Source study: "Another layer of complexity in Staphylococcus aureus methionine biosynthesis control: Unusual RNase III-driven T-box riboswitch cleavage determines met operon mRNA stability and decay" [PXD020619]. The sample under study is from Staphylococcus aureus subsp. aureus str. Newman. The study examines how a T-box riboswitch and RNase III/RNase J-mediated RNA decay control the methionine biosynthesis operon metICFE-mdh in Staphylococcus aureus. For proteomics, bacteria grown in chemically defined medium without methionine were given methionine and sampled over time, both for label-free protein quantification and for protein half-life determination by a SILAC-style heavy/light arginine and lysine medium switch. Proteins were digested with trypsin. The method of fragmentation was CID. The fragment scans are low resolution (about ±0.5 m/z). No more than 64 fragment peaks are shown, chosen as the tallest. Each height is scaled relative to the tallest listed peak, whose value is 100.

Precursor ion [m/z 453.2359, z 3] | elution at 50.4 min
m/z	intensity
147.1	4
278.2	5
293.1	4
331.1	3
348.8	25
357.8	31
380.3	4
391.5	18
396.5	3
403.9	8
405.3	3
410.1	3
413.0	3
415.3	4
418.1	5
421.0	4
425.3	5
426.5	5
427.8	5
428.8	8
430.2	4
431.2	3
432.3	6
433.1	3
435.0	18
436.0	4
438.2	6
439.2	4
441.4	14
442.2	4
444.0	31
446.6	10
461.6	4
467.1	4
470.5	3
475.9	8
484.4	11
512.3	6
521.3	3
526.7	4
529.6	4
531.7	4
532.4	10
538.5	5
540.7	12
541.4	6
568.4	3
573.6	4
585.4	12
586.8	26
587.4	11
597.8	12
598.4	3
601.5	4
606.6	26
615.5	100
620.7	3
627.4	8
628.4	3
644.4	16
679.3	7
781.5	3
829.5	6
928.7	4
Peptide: KGPFVDEH(cam)LMK
Est. probability: 0.90
Other contenders: none
Chemical formula: C61H96N16O17S
Monoisotopic mass: 1356.6860 Da
Error: -0.1 ppm
Intensity explained: 55%
Backbone bonds with an ion: 10 of 10
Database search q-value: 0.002
Observed mass: 1356.686 Da
Order not fixed by the main ion series: none
Labelled peaks:
147.1  y1
278.2  y2
348.8  y5-H2O^2
357.8  y5^2
391.5  y3 or y9^3
415.3  y6^2
430.2  b4
484.4  b8^2
538.5  y8^2
540.7  b9^2
585.4  y4
586.8  y9^2
597.8  b10-H2O^2 or b10-NH3^2
606.6  b10^2 or y10-H2O^2
615.5  y10^2
627.4  b6-NH3
628.4  b6-NH3 iso1
644.4  b6
829.5  y6